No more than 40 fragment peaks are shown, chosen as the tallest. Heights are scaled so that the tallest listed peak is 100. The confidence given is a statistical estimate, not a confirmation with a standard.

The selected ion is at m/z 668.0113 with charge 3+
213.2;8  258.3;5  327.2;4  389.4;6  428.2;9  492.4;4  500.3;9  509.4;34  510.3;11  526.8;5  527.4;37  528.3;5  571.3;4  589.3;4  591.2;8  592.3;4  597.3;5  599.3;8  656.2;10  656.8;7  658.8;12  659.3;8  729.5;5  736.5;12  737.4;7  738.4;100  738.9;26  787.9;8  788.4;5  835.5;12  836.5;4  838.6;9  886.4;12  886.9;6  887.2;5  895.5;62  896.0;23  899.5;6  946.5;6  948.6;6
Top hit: LVNTVYEVM(ox)PGVLTEHGK, probability 90%
Modifications: oxidation on M9; Precursor mass error: -6.0 ppm; Share of listed intensity explained: 60%; Bond coverage: 6 of 17; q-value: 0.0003; Source protein: Citrate synthase (AB1Y20_017497, A0AB34JKF2); Position in protein: 381-398; Organism: Prymnesium parvum; Measured neutral mass: 2001.012 Da
Peak assignments:
y13 2+: 738.4
y16 2+: 895.5
b5: 527.4
b5-H2O: 509.4
y16-H2O 2+: 886.4
b5-H2O 13C: 510.3
y15 2+: 838.6
b4: 428.2
y14 2+: 787.9
b2: 213.2
y12 2+: 656.8
b5 13C: 528.3
b3: 327.2
y5: 571.3

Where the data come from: Sample: Prymnesium parvum. The sample: strain: 12B1; material: lyophilized cell pellet; extract: tryptic peptides (urea/SDS lysate). The sample was digested using trypsin. Spectra from Orbitrap Fusion, fragmentation method CID. MS2 resolution: low (0.5 m/z tolerance).